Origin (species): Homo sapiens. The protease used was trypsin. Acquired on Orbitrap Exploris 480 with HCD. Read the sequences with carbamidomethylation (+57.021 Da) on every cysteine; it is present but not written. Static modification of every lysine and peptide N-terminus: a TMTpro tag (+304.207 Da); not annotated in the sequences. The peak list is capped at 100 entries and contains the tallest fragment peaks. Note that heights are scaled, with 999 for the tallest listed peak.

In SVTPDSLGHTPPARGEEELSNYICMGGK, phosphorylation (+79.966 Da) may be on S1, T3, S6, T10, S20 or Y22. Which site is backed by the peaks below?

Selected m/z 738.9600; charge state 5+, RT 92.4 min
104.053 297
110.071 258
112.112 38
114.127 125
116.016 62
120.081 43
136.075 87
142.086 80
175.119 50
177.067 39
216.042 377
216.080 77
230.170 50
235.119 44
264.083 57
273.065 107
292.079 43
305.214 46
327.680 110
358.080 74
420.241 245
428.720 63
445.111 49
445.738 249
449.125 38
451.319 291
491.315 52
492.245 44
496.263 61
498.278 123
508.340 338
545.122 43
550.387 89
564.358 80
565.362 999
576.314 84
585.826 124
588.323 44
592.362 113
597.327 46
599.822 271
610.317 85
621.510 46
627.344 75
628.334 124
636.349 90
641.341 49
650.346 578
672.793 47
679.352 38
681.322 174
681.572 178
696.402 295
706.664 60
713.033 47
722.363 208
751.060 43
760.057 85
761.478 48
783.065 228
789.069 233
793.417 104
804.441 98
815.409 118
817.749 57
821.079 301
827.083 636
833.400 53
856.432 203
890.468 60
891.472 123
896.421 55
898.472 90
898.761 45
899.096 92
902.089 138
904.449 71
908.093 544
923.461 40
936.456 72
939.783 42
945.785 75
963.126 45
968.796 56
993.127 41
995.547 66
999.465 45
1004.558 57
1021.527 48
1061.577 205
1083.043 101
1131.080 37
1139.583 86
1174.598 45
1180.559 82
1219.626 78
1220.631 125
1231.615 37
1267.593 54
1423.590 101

Putting the modification on Y22 matches b(20) 3+ at 789.069 and b(21) 3+ at 827.083; putting it on S20 does not. It is Y22, and not T10, that fits b(10) 2+ at 650.346, b(20) 3+ at 789.069 and b(21) 3+ at 827.083. Checked against b(9) 2+ at 599.822, b(10) 2+ at 650.346 and b(21) 3+ at 827.083: Y22 fits, no fit for S6. With the modification at Y22, the peptide reads SVTPDSLGHTPPARGEEELSNY[Phospho]ICMGGK.

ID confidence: 95%
Ion assignments: [(104.053, "imm M"), (110.071, "imm H"), (136.075, "imm Y"), (216.042, "imm Y(ph)"), (264.083, "CM-CO internal"), (292.079, "CM internal"), (305.214, "tag ion"), (358.080, "NY[Phospho] internal"), (428.720, "y(5) 2+"), (445.111, "SNY[Phospho] internal"), (451.319, "y(1)"), (491.315, "b(2)"), (508.340, "y(2)"), (565.362, "y(3)"), (592.362, "b(3)"), (599.822, "b(9) 2+"), (641.341, "b(10)-H2O 2+"), (650.346, "b(10) 2+"), (679.352, "b(17) 3+"), (696.402, "y(4)"), (722.363, "b(18) 3+"), (760.057, "b(19) 3+"), (789.069, "b(20) 3+"), (804.441, "b(5)"), (827.083, "b(21) 3+"), (856.432, "y(5)"), (891.472, "b(6)"), (896.421, "y(21) 3+"), (908.093, "b(22) 3+"), (945.785, "b(23) 3+"), (963.126, "y(23) 3+"), (1004.558, "b(7)"), (1061.577, "b(8)"), (1083.043, "b(18) 2+"), (1131.080, "b(19)-NH3 2+"), (1139.583, "b(19) 2+"), (1231.615, "b(21)-NH3 2+")]